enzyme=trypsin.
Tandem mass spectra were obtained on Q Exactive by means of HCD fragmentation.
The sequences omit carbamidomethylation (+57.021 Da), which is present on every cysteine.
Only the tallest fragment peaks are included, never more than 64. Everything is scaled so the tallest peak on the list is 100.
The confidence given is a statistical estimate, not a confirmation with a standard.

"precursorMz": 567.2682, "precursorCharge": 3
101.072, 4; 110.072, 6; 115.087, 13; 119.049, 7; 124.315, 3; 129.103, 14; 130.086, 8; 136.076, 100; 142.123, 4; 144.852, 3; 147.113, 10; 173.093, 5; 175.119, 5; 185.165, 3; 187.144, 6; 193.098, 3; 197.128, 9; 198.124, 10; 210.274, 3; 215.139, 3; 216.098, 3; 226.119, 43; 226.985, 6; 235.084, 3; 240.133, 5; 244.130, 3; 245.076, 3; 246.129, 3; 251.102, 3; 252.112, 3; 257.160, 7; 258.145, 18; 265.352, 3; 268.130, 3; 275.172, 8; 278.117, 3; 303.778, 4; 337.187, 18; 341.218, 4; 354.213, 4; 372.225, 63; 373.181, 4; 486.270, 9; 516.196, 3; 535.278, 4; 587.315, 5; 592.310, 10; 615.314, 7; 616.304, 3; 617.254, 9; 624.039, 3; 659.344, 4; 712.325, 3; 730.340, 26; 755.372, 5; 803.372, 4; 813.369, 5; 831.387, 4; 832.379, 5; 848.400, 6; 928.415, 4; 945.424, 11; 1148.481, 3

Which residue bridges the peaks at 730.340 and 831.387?
The residue matching the gap of 101.047 is threonine (T), residue mass 101.048.

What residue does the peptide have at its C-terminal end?
Lysine, i.e. K.

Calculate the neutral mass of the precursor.
M = (m/z − 1.00728) × 3 = 1698.783 Da.

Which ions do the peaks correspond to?
y1 147.11; y2 275.17; y3 372.23; y5 592.31; y6 755.37; b2 215.14; b4 486.27; b5 615.31; b6 730.34; b7 831.39; b8 945.42; y1-H2O 129.10; y1-NH3 130.09; y2-H2O 257.16; y2-NH3 258.15; b2-H2O 197.13; b3-NH3 354.21; b6-H2O 712.33; b7-H2O 813.37; b8-NH3 928.42; b10-NH3 1148.48; a2 187.14; a5 587.32; PQ-CO internal 198.12; TN internal 216.10; PQ internal 226.12; DE internal 245.08; TRD internal 373.18; Q immonium 101.07; Y immonium 136.08

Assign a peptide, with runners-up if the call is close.
1. LTRDEDTNYGYPQK, very strong, 99%